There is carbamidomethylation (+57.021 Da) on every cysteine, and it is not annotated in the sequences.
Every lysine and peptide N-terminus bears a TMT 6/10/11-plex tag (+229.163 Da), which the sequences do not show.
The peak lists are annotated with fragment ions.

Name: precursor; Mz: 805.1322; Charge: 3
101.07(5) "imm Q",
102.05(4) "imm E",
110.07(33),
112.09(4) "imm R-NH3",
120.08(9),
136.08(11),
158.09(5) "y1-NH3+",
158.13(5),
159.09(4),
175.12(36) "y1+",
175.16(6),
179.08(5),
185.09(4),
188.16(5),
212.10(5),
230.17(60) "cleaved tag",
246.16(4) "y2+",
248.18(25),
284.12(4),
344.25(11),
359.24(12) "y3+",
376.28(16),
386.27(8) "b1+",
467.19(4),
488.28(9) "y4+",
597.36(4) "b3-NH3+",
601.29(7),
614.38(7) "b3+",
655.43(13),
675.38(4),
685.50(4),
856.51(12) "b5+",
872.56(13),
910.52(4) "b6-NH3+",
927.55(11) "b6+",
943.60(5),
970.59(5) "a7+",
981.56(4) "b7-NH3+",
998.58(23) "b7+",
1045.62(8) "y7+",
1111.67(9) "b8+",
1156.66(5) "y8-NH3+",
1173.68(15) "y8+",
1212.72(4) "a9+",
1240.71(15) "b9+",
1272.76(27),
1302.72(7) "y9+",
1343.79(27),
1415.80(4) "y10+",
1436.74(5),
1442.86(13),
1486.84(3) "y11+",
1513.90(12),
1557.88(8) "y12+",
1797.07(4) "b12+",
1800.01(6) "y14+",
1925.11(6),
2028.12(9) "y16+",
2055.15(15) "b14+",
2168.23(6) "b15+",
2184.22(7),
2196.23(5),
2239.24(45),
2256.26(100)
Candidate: RVELEAALQ[Deamidated]QAKEELAR
Certainty: confident
Modifications: deamidation on Q9 | Formula: C99[13C]8H183N27[15N]2O33 | Share of listed intensity explained: 43% | Bond coverage: 13 of 16 | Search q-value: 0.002 | From protein: Keratin, type II cytoskeletal 4 (KRT4, P19013) | Protein's organism: Homo sapiens | Observed mass: 2412.375 Da | Order not fixed by the main ion series: V2-E3, L4-E5, A11-K12

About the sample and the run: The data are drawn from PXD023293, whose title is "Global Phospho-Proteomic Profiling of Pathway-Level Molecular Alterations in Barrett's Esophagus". Species: Homo sapiens. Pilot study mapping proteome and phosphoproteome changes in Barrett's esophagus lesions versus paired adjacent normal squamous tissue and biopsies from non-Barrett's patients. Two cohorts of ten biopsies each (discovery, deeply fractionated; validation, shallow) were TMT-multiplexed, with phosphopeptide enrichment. Proteins were subjected to digestion with trypsin. Spectra were acquired on Q Exactive HF-X. Multiply charged fragments may be listed at their singly charged m/z, since the data were charge-deconvoluted.